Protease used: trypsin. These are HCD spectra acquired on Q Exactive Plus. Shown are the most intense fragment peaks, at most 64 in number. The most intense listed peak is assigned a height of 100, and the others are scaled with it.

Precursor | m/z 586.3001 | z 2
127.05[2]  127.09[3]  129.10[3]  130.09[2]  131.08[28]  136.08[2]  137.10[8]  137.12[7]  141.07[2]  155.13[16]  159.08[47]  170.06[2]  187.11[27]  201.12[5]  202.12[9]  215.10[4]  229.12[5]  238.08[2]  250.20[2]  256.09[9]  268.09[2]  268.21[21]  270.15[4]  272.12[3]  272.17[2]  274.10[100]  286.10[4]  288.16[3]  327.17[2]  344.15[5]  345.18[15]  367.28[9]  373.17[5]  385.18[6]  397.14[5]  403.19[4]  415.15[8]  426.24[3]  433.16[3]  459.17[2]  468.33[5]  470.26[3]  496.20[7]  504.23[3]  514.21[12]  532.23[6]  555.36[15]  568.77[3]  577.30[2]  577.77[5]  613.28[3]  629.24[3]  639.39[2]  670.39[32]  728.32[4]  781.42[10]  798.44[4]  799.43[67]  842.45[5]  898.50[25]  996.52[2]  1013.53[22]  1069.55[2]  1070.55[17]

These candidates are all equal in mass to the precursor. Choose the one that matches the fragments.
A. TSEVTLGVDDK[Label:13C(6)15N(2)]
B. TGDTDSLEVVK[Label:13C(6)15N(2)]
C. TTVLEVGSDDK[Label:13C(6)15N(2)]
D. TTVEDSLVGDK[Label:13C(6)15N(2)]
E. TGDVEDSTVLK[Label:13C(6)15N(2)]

E fits best.

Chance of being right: 0.99
Marked peaks: 274.10: b3, 799.43: y7, 159.08: b2, 670.39: y6, 131.08: a2, 187.11: int DV-28, 898.50: y8, 1013.53: y9, 268.21: y2, 1070.55: y10, 155.13: y1, 555.36: y5, 781.42: y7-18, 367.28: y3, 256.09: b3-18, 137.12: y1-18, 229.12: int VE, 201.12: int TV, 468.33: y4, 344.15: int DVE, 215.10: int DV, 270.15: int STV-18, 403.19: int DSTV, 272.12: int GDV, 433.16: int EDST, 288.16: int STV, 250.20: y2-18, 459.17: int DVED, 141.07: b2-18